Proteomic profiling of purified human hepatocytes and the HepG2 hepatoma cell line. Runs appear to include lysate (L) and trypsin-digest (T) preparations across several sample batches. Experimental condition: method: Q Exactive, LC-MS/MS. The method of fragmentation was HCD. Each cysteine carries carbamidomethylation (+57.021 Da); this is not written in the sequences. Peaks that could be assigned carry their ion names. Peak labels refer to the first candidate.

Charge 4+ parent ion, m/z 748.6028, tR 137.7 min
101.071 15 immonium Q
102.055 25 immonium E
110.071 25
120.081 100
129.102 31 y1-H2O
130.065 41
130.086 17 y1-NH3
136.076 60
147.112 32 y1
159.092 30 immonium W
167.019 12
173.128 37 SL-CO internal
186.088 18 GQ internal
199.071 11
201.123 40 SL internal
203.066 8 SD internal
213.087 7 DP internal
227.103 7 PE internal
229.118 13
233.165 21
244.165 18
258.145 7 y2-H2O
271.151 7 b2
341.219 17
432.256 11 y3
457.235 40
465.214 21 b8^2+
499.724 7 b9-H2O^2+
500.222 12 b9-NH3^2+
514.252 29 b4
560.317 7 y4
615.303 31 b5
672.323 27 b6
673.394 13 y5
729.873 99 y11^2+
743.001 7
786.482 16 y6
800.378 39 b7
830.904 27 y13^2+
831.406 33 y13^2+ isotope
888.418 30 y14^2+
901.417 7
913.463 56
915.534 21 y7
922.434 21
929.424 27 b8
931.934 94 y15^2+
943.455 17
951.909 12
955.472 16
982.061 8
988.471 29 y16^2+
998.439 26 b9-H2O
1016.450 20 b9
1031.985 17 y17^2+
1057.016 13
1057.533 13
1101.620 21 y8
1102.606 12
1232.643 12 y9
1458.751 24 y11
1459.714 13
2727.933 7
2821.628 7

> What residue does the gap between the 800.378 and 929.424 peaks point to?
A difference of 129.046 is observed; it matches glutamate (E), residue mass 129.043.

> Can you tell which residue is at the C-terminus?
Lysine, i.e. K.

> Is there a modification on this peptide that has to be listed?
No, none.

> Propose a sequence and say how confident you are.
NRGWTGQESLSDSDPEMWELLQREK (confidence 0.99)

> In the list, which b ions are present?
b2, b4, b5, b6, b7, b8 and b9.

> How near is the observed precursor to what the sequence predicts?
Calculated m/z: 748.6030; error: -0.3 ppm.

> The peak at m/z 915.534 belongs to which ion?
At m/z 915.534 the ion is y7, which denotes the last 7 residues (ELLQREK), charge 1+.